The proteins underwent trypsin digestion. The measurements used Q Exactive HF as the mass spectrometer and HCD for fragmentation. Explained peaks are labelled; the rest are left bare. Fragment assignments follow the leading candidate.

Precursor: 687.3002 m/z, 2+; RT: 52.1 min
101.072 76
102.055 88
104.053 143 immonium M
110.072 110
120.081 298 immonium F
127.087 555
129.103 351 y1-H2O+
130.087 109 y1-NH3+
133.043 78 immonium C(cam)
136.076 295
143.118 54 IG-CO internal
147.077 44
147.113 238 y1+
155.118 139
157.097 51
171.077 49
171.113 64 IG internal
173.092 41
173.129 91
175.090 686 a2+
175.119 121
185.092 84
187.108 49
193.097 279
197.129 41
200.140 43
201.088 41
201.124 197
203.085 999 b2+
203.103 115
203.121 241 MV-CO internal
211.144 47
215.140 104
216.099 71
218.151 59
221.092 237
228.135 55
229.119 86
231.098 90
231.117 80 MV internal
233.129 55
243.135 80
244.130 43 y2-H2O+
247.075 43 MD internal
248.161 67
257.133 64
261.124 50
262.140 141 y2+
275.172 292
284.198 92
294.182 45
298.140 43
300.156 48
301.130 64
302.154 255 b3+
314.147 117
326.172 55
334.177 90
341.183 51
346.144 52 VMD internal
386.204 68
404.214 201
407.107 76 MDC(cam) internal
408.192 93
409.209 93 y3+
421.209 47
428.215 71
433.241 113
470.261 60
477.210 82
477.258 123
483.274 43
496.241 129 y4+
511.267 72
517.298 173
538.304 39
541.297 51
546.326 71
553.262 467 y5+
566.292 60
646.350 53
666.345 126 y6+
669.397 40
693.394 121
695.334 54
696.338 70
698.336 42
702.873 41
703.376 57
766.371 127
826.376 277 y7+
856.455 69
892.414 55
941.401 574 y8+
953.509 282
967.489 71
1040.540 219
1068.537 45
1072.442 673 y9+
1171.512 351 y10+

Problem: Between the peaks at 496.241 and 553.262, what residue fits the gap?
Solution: The distance between the peaks is 57.021, which fits the residue mass of glycine (G), 57.021.

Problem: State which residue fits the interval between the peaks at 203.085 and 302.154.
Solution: Between the peaks lies a gap of 99.069, matching valine (V), for which the residue mass is 99.068.

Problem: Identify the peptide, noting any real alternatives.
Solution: AMVMDC(cam)IGSFDK
Reliability: high

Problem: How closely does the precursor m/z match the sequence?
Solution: With a calculated m/z of 687.2985, the error comes to +2.4 ppm.

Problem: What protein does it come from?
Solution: Uncharacterized protein LOC116290842 (LOC116290842, A0A6P8HFQ7, Actinia tenebrosa), residues 197 to 208.